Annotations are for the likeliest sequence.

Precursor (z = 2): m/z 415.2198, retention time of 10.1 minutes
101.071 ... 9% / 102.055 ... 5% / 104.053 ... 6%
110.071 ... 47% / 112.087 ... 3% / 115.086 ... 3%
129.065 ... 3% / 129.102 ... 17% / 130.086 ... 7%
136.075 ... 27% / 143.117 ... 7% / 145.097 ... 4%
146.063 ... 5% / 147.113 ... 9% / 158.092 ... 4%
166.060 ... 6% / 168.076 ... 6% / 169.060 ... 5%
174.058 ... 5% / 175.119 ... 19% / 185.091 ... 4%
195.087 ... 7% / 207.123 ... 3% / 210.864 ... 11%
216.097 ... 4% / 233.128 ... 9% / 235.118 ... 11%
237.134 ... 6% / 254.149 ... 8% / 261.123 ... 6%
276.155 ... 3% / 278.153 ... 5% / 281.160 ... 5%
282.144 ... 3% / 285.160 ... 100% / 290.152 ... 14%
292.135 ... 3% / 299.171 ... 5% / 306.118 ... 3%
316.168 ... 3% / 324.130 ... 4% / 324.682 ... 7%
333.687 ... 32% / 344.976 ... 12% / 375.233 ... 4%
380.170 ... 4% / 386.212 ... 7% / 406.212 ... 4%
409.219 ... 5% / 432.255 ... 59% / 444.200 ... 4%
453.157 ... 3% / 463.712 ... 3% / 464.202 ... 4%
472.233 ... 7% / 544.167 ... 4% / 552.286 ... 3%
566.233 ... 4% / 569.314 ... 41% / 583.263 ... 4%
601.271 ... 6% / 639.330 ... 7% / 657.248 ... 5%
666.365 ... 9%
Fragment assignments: 175.119 y1; 375.233 y3; 432.255 y4; 569.314 y5; 285.160 y5 2+; 666.365 y6; 333.687 y6 2+; 261.123 b2; 158.092 y1-NH3; 552.286 y5-NH3; 276.155 y5-H2O 2+; 324.682 y6-H2O 2+; 380.170 b3-H2O; 233.128 a2; 406.212 parent-H2O 2+; 195.087 internal-HG; 207.123 internal-PH-CO; 235.118 internal-PH; 110.071 imm(H); 112.087 imm(R-NH3); 136.075 imm(Y)
First choice: YPHGSIR 99%
Elemental formula: C37H56N12O10
Calculated mass: 828.4242 Da
Precursor mass error: +1.0 ppm
Intensity explained: 62%
Cleavages seen: 5 of 6
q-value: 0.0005
Neutral mass: 828.425 Da
Order not fixed by the main ion series: S5-I6

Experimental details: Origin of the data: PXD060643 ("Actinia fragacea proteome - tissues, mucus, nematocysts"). This sample is of Actinia fragacea origin. enzyme=trypsin. Mass spectrometer used: Q Exactive HF.